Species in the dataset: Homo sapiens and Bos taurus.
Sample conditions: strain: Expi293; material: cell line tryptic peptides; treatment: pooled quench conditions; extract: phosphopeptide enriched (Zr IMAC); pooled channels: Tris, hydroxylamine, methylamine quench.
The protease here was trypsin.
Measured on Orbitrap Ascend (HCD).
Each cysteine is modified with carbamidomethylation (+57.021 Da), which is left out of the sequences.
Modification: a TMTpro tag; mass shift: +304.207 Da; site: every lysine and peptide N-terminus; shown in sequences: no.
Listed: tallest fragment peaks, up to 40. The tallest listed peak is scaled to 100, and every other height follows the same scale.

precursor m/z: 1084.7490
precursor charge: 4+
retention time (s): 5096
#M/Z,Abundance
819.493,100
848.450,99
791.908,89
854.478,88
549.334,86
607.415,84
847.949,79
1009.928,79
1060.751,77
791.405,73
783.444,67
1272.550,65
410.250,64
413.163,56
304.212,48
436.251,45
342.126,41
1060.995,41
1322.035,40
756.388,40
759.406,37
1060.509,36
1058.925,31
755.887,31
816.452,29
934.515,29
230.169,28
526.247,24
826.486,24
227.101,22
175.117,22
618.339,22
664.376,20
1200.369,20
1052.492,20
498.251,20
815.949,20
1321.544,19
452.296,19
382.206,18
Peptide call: MLPHAPGVQM(ox)QAIPEDAIPEES(ph)GDEDEDDPDKR - 0.90
PTMs: oxidation on M10 and phosphorylation on S22
Elemental formula: C167[13C]14H286N43[15N]4O69PS2
Monoisotopic mass: 4334.9846 Da
Matched intensity: 80%
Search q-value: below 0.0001
Protein: Histone deacetylase 1 (HDAC1, Q13547)
Precursor neutral mass: 4334.967 Da
Fragment ions:
m/z 175.117: y1
m/z 227.101: PE internal
m/z 304.212: y2^2+
m/z 342.126: PED internal
m/z 382.206: PGVQ internal
m/z 410.250: y4^2+
m/z 413.163: PEDA internal
m/z 436.251: b1
m/z 526.247: PEDAI internal
m/z 549.334: b2
m/z 607.415: y2
m/z 618.339: b9^2+
m/z 755.887: b11^2+
m/z 756.388: b11^2+ isotope
m/z 783.444: b4
m/z 791.405: b12^2+
m/z 791.908: b12^2+ isotope
m/z 819.493: y4
m/z 826.486: a5
m/z 847.949: b13^2+
m/z 848.450: b13^2+ isotope
m/z 854.478: b5
m/z 934.515: y5
m/z 1009.928: y15-H3PO4^2+
m/z 1058.925: y15^2+
m/z 1272.550: y20-H3PO4^2+
m/z 1321.544: y20^2+
m/z 1322.035: y20^2+ isotope